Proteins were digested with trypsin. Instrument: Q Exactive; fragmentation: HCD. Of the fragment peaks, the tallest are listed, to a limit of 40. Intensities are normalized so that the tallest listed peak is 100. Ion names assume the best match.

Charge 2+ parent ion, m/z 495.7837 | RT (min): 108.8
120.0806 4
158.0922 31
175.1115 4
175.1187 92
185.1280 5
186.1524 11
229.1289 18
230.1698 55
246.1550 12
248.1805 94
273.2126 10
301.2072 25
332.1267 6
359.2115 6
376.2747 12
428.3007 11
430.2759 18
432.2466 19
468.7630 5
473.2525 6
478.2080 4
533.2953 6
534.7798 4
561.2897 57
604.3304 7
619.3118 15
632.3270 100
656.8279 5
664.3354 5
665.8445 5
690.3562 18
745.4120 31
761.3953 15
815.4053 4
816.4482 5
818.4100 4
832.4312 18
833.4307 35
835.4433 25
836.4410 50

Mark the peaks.
158.09 y(1)-NH3, 175.12 y(1), 185.13 int. AL, 229.13 y(2)-NH3, 230.17 cleaved tag, 246.16 y(2), 273.21 a(1), 301.21 b(1), 332.13 int. MEA, 430.28 y(4), 432.25 b(2), 533.30 a(3), 561.29 b(3), 604.33 a(4), 632.33 b(4), 690.36 y(6), 745.41 b(5), 816.45 b(6)

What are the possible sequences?
1. (+229.16)-AMEALAR (prob. 99%)

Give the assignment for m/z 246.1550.
mz=246.1550; ion=y(2); description=the last 2 residues (AR), charge 1+

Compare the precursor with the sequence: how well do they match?
The m/z calculates to 495.7838, so the error is -0.2 ppm.

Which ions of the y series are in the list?
y1, y2, y4 and y6.